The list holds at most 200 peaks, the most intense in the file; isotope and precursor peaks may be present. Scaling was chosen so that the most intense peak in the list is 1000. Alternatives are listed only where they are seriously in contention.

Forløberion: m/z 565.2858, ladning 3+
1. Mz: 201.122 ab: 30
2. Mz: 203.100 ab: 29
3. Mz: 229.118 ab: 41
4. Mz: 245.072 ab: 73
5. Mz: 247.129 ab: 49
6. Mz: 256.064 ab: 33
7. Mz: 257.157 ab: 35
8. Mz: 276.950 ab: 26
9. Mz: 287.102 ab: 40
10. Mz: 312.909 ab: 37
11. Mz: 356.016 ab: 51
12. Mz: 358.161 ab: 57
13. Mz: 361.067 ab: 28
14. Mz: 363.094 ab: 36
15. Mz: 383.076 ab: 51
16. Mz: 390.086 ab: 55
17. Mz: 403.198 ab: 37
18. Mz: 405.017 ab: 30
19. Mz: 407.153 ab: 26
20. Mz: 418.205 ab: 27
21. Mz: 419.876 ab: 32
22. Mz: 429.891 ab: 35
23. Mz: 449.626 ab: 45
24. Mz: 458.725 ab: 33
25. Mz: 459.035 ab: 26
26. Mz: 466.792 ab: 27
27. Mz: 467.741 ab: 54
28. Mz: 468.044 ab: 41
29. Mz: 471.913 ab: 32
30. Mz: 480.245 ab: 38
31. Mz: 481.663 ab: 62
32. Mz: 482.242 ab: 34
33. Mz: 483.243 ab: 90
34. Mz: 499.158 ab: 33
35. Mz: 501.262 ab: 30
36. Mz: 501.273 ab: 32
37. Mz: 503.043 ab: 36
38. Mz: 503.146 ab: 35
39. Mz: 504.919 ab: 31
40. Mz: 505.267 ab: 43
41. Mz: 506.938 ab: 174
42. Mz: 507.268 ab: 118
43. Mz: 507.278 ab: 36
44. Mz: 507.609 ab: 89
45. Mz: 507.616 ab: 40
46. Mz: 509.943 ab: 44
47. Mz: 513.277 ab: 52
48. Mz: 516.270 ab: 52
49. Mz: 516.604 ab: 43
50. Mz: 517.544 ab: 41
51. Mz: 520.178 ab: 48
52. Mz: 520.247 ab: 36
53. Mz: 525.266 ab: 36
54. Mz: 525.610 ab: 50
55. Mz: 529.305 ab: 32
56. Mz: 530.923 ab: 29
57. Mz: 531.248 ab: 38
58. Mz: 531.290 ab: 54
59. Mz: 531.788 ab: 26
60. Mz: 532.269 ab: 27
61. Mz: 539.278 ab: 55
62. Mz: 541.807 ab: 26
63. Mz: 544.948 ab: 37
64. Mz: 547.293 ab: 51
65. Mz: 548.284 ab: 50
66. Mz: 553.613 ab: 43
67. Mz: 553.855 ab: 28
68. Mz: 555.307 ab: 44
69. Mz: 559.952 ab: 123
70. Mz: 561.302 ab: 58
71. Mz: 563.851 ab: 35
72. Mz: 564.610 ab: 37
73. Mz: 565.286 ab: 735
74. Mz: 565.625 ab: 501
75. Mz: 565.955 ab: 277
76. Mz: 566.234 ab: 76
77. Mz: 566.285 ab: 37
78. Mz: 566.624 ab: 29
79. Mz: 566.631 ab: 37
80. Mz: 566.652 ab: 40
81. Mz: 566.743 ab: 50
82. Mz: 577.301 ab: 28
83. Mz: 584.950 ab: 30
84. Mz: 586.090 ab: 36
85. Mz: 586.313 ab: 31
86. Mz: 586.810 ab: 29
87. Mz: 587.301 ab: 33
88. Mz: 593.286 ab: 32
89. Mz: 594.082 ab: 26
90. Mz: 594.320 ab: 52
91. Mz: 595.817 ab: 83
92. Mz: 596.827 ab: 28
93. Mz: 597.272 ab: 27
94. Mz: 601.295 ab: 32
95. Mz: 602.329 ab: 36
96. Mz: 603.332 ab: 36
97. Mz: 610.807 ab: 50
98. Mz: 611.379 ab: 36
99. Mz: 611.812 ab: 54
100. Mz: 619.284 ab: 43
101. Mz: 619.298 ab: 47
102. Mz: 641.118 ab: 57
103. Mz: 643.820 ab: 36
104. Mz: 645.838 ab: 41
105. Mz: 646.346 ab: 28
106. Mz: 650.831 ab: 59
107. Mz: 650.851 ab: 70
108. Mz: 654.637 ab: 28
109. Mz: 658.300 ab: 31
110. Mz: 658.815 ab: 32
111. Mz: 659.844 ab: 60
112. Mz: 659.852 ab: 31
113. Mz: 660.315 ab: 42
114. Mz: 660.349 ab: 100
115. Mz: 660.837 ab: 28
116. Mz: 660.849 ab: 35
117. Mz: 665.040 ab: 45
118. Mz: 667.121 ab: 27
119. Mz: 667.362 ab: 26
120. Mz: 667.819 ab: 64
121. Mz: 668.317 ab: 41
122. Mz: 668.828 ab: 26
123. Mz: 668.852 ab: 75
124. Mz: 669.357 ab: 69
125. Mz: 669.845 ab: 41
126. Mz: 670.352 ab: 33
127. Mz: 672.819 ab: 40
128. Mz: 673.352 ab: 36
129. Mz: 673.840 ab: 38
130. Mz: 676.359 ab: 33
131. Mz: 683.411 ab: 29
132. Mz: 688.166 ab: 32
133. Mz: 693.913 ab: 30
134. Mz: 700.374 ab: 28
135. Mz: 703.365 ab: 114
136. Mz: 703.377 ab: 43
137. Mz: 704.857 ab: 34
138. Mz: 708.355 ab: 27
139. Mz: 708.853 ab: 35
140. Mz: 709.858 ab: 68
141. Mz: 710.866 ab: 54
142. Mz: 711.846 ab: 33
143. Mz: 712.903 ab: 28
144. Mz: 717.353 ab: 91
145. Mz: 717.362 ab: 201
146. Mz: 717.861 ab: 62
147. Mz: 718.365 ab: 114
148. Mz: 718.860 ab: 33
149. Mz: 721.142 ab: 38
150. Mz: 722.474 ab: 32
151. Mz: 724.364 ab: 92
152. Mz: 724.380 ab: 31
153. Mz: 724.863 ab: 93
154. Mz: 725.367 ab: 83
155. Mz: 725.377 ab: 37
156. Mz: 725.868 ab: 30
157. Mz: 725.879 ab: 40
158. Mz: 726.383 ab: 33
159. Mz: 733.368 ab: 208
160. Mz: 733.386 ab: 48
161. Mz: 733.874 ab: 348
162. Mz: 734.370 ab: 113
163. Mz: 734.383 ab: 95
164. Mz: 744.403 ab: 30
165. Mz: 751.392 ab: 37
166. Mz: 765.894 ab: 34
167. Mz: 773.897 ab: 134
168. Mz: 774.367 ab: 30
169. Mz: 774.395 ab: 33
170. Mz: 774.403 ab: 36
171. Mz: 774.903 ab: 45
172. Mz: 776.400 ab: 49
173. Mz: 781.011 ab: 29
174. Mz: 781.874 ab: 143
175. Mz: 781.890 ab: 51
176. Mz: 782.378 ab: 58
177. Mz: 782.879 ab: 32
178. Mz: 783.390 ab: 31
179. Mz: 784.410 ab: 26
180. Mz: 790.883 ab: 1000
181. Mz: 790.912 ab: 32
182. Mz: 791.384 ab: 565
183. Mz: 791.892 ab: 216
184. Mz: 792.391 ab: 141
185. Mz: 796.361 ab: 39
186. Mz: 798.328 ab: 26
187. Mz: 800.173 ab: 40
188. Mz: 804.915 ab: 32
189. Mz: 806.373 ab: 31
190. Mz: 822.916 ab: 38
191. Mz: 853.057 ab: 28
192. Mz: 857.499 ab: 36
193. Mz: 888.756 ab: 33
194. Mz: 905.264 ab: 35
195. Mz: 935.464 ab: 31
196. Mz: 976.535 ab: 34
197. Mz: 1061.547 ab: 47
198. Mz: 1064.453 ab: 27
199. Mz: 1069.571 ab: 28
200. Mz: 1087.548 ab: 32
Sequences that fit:
- LDEFQKKWKEDVE (very strong, 99%)
Modified residues: none
Theoretical neutral mass: 1692.8359 Da
Precursor mass error: -0.2 ppm
Cleavages seen: 8 of 12
Species: Mus musculus
Interpreted peaks: a2 (201.12), b2 (229.12), y2 (247.13), b3 (358.16), y7-NH3 2+ (458.73), y8 2+ (531.29), y8 2+ iso1 (531.79), parent 3+ (565.29), parent 3+ iso1 (565.63), parent 3+ iso2 (565.96), parent 3+ iso3 (566.29), y9-H2O 2+ (586.31), y9-H2O 2+ iso1 (586.81), b9 2+ (602.33), y5 (619.30), y10-H2O 2+ (659.84), y10 2+ (668.85), y10 2+ iso1 (669.36), b11 2+ (724.36), y11-NH3 2+ (724.86), y11-NH3 2+ iso1 (725.37), y11-NH3 2+ iso2 (725.87), y11 2+ (733.37), y11 2+ iso1 (733.87), y11 2+ iso2 (734.37), y11 2+ iso2 (734.38), b12 2+ (773.90), b12 2+ iso1 (774.40), b12 2+ iso1 (774.40), b12 2+ iso2 (774.90), y12-H2O 2+ (781.87), y12-H2O 2+ iso1 (782.38), y12-H2O 2+ iso2 (782.88), y12 2+ (790.88), y12 2+ iso1 (791.38), y12 2+ iso2 (791.89), y12 2+ iso3 (792.39), y8 (1061.55)

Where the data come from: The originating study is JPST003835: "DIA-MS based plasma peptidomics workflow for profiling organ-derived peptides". The analysed material came from Mus musculus. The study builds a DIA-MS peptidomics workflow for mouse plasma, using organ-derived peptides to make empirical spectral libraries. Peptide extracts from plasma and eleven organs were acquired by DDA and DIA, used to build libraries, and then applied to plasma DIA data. Take into account that no protease digestion was applied to these peptides. Instrument: timsTOF HT.